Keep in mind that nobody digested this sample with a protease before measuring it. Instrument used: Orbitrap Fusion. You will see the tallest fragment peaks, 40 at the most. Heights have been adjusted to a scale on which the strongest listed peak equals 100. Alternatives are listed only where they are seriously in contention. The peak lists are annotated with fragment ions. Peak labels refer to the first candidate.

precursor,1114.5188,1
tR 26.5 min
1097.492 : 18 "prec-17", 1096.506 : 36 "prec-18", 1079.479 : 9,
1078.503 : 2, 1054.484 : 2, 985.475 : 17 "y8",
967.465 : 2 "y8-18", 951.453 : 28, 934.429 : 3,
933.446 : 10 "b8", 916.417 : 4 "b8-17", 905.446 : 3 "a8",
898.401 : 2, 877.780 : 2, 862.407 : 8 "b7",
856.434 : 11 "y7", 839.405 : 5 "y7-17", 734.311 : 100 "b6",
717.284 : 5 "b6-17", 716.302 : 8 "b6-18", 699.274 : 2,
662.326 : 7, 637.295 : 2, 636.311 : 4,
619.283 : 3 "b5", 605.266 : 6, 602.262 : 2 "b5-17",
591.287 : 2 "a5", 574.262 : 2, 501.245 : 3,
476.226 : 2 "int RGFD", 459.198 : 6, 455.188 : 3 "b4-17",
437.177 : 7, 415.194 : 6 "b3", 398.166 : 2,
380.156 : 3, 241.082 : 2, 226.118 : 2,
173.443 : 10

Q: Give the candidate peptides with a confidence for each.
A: EERGFDKAY (very strong, 99%)

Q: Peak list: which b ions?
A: b3, b5, b6, b7 and b8.

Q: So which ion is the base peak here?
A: The ion b6 gives the peak at m/z 734.311; it corresponds to the first 6 residues (EERGFD), charge 1+.